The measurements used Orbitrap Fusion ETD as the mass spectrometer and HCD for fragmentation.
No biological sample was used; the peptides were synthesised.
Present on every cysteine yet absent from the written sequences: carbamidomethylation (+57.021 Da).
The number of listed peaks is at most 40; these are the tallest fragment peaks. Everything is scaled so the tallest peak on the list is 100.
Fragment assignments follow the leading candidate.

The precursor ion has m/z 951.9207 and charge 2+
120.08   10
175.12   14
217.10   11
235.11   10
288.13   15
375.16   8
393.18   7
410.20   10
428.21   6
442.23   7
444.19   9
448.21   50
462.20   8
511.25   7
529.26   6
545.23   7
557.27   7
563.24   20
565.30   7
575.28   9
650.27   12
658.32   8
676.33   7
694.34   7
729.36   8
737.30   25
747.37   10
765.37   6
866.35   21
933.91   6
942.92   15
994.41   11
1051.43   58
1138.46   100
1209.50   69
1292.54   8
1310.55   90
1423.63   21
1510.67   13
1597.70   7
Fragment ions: 1138.46 is y11, 1310.55 is y13, 1209.50 is y12, 1051.43 is y10, 448.21 is y4, 737.30 is y7, 866.35 is y8, 1423.63 is y14, 563.24 is y5, 942.92 is prec-H2O(2+), 288.13 is b3-H2O, 175.12 is y1, 1510.67 is y15, 650.27 is y6, 217.10 is b2-H2O, 994.41 is y9, 120.08 is immonium F, 235.11 is b2, 747.37 is b8-H2O, 575.28 is b6-H2O, 1292.54 is y13-H2O, 462.20 is b5-H2O, 375.16 is b4-H2O, 393.18 is b4, 676.33 is b7-H2O, 694.34 is b7, 545.23 is y5-H2O, 1597.70 is y16, 765.37 is b8
Best candidate: FSASSLTASGQESSN[+0.9840]GTDR
ID confidence: almost certain
Modifications: deamidation on N15
Calculated monoisotopic mass: 1901.8239 Da
Intensity explained: 89%
Measured neutral mass: 1901.827 Da
Residues whose order the peaks leave open: F1-S2, G16-D18